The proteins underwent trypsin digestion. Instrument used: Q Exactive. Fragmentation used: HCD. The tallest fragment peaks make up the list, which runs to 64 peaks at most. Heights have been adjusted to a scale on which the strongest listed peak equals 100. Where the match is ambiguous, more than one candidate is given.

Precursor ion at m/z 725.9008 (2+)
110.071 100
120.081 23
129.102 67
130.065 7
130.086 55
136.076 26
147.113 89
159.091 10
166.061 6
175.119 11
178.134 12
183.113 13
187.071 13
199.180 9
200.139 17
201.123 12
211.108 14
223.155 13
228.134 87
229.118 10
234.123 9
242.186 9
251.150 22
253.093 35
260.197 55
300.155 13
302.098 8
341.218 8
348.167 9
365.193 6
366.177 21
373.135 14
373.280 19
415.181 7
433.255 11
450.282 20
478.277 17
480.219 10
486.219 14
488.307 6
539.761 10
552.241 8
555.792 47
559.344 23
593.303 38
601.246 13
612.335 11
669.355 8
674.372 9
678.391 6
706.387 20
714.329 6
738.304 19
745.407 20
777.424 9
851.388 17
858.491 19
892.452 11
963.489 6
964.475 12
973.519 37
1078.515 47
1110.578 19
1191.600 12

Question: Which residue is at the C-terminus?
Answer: Lysine (K).

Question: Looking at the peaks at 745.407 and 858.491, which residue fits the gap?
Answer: Gap 113.084: leucine or isoleucine (L/I), residue mass 113.084.

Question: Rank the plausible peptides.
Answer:
1. INLHDIADADIIK - 0.99

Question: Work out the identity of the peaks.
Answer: {"110.071": "immonium H", "129.102": "y1-H2O", "130.086": "y1-NH3", "147.113": "y1", "187.071": "int. AD", "200.139": "a2", "201.123": "int. DI-CO", "211.108": "b2-NH3", "223.155": "int. LH-CO", "228.134": "b2", "229.118": "int. DI", "242.186": "y2-H2O", "251.150": "int. LH", "253.093": "int. HD", "260.197": "y2", "300.155": "int. DIA", "302.098": "int. DAD", "341.218": "b3", "365.193": "int. NLH", "366.177": "int. LHD", "373.135": "int. ADAD", "373.280": "y3", "415.181": "int. DIAD", "450.282": "a4", "478.277": "b4", "480.219": "int. NLHD", "488.307": "y4", "539.761": "b10++", "555.792": "y10++", "559.344": "y5", "593.303": "b5", "612.335": "y11++", "669.355": "y12++", "674.372": "y6", "678.391": "a6", "706.387": "b6", "745.407": "y7", "777.424": "b7", "858.491": "y8", "892.452": "b8", "963.489": "b9", "973.519": "y9", "1078.515": "b10", "1110.578": "y10", "1191.600": "b11"}

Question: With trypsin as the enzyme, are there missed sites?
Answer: No.

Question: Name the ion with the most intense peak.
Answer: The ion immonium H accounts for m/z 110.071: the immonium ion of histidine.